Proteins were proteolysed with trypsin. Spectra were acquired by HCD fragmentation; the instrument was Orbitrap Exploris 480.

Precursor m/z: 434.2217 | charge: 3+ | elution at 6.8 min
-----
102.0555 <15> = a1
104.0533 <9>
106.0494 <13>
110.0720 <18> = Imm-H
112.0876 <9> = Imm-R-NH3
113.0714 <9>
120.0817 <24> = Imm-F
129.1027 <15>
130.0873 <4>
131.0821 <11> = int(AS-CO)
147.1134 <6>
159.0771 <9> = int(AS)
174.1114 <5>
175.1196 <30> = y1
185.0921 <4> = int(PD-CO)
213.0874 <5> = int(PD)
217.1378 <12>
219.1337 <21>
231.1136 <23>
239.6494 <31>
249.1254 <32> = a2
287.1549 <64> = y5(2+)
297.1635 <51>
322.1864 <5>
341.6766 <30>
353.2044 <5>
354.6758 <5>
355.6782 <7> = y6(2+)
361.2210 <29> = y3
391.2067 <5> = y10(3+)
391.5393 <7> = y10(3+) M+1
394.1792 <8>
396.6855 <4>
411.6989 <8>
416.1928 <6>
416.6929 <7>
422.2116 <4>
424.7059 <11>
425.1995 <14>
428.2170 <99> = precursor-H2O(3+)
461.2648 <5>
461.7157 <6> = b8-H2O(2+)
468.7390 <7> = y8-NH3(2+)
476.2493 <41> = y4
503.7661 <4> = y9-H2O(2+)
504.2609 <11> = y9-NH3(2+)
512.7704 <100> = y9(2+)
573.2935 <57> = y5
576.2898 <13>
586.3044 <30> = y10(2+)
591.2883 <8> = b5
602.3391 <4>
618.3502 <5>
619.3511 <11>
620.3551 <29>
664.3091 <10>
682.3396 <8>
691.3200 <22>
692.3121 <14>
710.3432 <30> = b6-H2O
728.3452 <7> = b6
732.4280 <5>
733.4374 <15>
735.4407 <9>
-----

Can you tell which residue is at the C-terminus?
Arginine, i.e. R.

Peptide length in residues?
Residue count: 11.

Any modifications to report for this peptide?
None.

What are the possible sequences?
EFASRHPDSVR (98%)